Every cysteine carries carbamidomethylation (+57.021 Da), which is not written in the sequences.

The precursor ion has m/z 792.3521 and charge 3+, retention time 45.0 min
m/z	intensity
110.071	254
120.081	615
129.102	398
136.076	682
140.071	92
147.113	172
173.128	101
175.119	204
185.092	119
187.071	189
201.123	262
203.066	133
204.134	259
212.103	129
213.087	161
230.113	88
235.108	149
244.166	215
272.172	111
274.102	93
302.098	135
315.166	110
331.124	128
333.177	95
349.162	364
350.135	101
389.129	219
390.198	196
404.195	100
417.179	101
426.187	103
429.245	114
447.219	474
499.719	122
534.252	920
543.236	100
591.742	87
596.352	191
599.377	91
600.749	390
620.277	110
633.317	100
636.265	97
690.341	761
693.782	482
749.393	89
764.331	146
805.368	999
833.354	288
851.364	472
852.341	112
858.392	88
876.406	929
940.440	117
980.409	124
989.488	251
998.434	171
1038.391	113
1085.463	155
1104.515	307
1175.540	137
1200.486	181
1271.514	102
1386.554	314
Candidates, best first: {"PNHPSSSGSFSDADLADGVSGGEGK": "confident"}
Modifications: none
Chemical formula: C97H147N29O41
Monoisotopic mass: 2374.0309 Da
Intensity explained: 79%
Bonds covered: 20 of 24
Protein match: CD99 antigen (CD99, P14209)
Measured neutral mass: 2374.034 Da
Ions assigned:
110.071	254	imm. H
120.081	615	imm. F
129.102	398	y1-H2O+
136.076	682	unassigned
140.071	92	unassigned
147.113	172	y1+
173.128	101	unassigned
175.119	204	unassigned
185.092	119	internal-PS
187.071	189	internal-DA
201.123	262	unassigned
203.066	133	internal-SD
204.134	259	y2+
212.103	129	b2+
213.087	161	unassigned
230.113	88	unassigned
235.108	149	internal-SF
244.166	215	unassigned
272.172	111	unassigned
274.102	93	internal-SDA
302.098	135	internal-DAD
315.166	110	y3-H2O+
331.124	128	internal-SGGE
333.177	95	y3+
349.162	364	b3+
350.135	101	internal-FSD
389.129	219	internal-SDAD
390.198	196	y4+
404.195	100	unassigned
417.179	101	b9-H2O++
426.187	103	b9++
429.245	114	unassigned
447.219	474	y5+
499.719	122	b10++
534.252	920	y6+
543.236	100	b11++
591.742	87	b12-H2O++
596.352	191	unassigned
599.377	91	unassigned
600.749	390	b12++
620.277	110	b6+
633.317	100	y7+
636.265	97	b13++
690.341	761	y8+
693.782	482	b14++
749.393	89	unassigned
764.331	146	b8+
805.368	999	y9+
833.354	288	b9-H2O+
851.364	472	b9+
852.341	112	unassigned
858.392	88	y10-H2O+
876.406	929	y10+
940.440	117	unassigned
980.409	124	unassigned
989.488	251	y11+
998.434	171	b10+
1038.391	113	unassigned
1085.463	155	b11+
1104.515	307	y12+
1175.540	137	unassigned
1200.486	181	b12+
1271.514	102	unassigned
1386.554	314	b14+

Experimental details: Derived from Homo sapiens. Conditions of this sample: clinical group: histologically normal; time: adult; material: testis; extract: basic reversed-phase peptide fractionation; method: basic reversed-phase fractionation, LTQ Orbitrap Elite; fraction: 19. Note that fragmentation was by HCD.